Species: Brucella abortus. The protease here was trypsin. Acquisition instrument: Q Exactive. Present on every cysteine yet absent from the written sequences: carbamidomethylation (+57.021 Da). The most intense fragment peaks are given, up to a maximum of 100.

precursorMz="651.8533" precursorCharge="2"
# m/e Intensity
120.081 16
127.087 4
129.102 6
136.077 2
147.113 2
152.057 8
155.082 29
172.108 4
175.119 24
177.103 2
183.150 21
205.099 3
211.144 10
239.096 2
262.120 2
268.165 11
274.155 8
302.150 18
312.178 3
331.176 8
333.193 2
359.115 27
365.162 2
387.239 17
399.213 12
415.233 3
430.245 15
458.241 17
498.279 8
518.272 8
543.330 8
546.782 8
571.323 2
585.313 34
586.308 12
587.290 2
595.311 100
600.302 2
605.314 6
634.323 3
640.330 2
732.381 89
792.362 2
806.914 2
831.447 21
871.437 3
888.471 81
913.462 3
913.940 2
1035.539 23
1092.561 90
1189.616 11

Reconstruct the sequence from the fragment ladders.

The precursor ion at m/z 651.8533 carries charge 2+, so its neutral mass is 1301.692 Da.

Start at 19.018 (water plus a proton) and follow the y series from the C-terminus:
y1 175.119: +156.101 = R
y2 312.178: +137.059 = H
y3 399.213: +87.035 = S
y4 498.279: +99.066 = V
y5 585.313: +87.034 = S
y6 732.381: +147.068 = F
y7 831.447: +99.066 = V
y8 888.471: +57.024 = G
y9 1035.539: +147.068 = F
y10 1092.561: +57.022 = G
y11 1189.616: +97.055 = P
What remains between the final y ion and the whole peptide (MH+)? 113.08 = L/I

We read the b series from the N-terminus, starting from a proton (1.007):
b2 211.144: +210.137 = tentatively L/I + P, order unknown
b3 268.165: +57.021 = G
b4 415.233: +147.068 = F
b ion 571.323: +156.090 = tentatively R, or G + V, order unknown

The peptide comes out as LPGFGVFSVSHR, calculated mass 1301.688 Da. The steps do not tell L from I, so the letters chosen there are not shown by the ladders.

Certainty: near certain, 99%
Fragment ions: 120.081 -> imm. F; 127.087 -> int(PG-CO); 155.082 -> int(PG); 175.119 -> y1; 177.103 -> int(GF-CO); 183.150 -> a2; 205.099 -> int(GF); 211.144 -> b2; 262.120 -> int(GFG); 268.165 -> b3; 302.150 -> int(PGF); 312.178 -> y2; 387.239 -> a4; 399.213 -> y3; 415.233 -> b4; 458.241 -> int(PGFGV); 498.279 -> y4; 518.272 -> y9++; 543.330 -> a6; 546.782 -> y10++; 571.323 -> b6; 585.313 -> y5; 586.308 -> y11-H2O++; 595.311 -> y11++; 605.314 -> int(PGFGVF); 732.381 -> y6; 831.447 -> y7; 871.437 -> y8-NH3; 888.471 -> y8; 1035.539 -> y9; 1092.561 -> y10; 1189.616 -> y11